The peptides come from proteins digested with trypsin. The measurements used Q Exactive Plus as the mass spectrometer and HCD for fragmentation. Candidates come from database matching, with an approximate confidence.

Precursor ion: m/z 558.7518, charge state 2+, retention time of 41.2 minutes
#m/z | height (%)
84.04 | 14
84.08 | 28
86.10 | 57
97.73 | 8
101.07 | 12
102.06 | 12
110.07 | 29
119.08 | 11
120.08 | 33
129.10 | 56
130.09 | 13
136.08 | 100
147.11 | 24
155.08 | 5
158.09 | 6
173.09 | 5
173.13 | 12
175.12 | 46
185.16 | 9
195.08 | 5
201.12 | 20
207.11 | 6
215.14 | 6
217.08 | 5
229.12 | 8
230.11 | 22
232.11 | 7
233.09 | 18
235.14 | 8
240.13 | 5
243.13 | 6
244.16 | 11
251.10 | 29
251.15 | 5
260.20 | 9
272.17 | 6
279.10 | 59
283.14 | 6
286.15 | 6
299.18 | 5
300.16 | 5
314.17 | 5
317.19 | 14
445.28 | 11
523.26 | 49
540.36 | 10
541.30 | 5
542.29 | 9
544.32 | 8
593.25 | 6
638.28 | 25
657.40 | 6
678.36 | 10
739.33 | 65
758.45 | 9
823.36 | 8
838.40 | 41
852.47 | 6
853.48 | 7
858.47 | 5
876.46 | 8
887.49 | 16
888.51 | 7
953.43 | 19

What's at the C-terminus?
R = arginine.

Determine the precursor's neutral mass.
It comes to 1115.489 Da, via (m/z − 1.00728) × 2.

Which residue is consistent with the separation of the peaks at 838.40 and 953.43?
The step is 115.03; aspartate (D) has residue mass 115.03 and matches it.

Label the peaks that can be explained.
immonium Q-NH3 at 84.04; immonium Q at 101.07; immonium Y at 136.08; y1-NH3+ at 158.09; int VT-CO at 173.13; y1+ at 175.12; int VT at 201.12; int TD at 217.08; a2+ at 251.10; b2+ at 279.10; y2-NH3+ at 286.15; y4+ at 523.26; y5+ at 638.28; y6+ at 739.33; y7+ at 838.40; y8+ at 953.43

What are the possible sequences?
YDVTDGYQR
ID confidence: 99%

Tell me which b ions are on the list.
b2.